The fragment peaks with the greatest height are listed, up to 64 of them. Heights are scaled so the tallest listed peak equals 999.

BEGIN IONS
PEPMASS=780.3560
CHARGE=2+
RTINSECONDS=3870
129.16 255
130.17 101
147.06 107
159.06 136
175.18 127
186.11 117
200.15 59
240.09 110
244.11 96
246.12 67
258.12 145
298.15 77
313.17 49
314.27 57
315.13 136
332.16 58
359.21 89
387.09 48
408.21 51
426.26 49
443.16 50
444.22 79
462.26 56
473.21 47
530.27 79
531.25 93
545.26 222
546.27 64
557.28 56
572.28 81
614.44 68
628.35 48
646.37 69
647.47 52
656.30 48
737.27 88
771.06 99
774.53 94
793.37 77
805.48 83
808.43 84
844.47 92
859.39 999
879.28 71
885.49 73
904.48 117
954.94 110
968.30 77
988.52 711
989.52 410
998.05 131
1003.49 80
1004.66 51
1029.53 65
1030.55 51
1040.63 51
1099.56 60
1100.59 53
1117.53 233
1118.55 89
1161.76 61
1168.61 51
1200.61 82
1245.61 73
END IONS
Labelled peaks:
  175.18 y1
  246.12 y2
  359.21 y3
  545.26 y4
  988.52 y8
  1117.53 y9
  1245.61 y10
  186.11 b2
  315.13 b3
  443.16 b4
  572.28 b5
  1099.56 y9-18
  298.15 b3-17
  426.26 b4-17
  159.06 imm W
  546.27 y4 isotope
  989.52 y8 isotope
  1118.55 y9 isotope
Peptide candidates:
* ANEQEPCGWWLAR	confident, 99%
Mods: none
Theoretical neutral mass: 1558.6987 Da
Bonds covered: 8 of 12
Organism: Mus musculus
Order not fixed by the main ion series: A1-N2, P6-W9

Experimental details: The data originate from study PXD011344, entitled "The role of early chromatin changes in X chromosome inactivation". Organism(s): Mus musculus. Digest: trypsin. Fragmentation was carried out by HCD, with Orbitrap Fusion as the instrument. Fragment masses are of low resolution, good to about 0.5 m/z.